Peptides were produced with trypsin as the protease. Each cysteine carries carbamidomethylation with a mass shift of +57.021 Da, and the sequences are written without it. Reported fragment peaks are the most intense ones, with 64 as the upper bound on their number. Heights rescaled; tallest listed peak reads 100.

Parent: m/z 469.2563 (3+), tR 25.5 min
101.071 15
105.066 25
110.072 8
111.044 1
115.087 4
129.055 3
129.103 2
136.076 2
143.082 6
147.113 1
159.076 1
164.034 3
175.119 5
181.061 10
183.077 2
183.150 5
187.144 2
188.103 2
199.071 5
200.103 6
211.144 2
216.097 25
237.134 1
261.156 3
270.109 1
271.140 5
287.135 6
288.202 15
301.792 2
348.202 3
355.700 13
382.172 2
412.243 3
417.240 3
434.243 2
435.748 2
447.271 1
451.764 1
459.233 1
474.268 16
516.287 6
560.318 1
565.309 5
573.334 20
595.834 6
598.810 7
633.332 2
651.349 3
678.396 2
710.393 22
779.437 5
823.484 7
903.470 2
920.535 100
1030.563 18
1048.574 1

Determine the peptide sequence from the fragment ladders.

Precursor m/z = 469.2563, charge = 3+, neutral mass = 1404.747 Da.

y ions, from the C-terminus, starting at water plus a proton (19.018):
y1 175.119: +156.101 = R
y2 288.202: +113.083 = L/I
y3 417.240: +129.038 = E
y4 474.268: +57.028 = G
y5 573.334: +99.066 = V
y6 710.393: +137.059 = H
y7 823.484: +113.091 = L/I
y8 920.535: +97.051 = P
Final y -> MH+: 485.22 = a gap, not read here

b ions, from the N-terminus, starting at a proton (1.007):
b2 216.097: +215.090 = a gap, perhaps N + T, or Q + S
b3 287.135: +71.038 = A

From b 287.135, y 920.535 and the neutral mass: 199.09 = a gap, perhaps A + Q

From these steps alone: [215.090 Da]A[199.09 Da]PLHVGELR. Read L as L or I.

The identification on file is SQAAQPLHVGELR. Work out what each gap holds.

SQ accounts for the 215.090 gap (calc. 215.091).
AQ accounts for the 199.09 gap (calc. 199.096).
Total: 1404.747 Da calculated, 1404.747 Da from the precursor.

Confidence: 99%
Peak assignments:
y1 175.119
y2 288.202
y3 417.240
y4 474.268
y5 573.334
y6 710.393
y6++ 355.700
y7 823.484
y7++ 412.243
y8 920.535
y10++ 560.318
y11++ 595.834
b2 216.097
b3 287.135
y8-H2O++ 451.764
y9-NH3++ 516.287
y12-NH3++ 651.349
b2-NH3 199.071
b3-NH3 270.109
a2 188.103
int AA-CO 115.087
int AA 143.082
int PL-CO 183.150
int QA 200.103
int PL 211.144
int HV 237.134
int QAA 271.140
int PLH 348.202
int PLHV 447.271
int PLHVGE 633.332
immonium Q 101.071
immonium H 110.072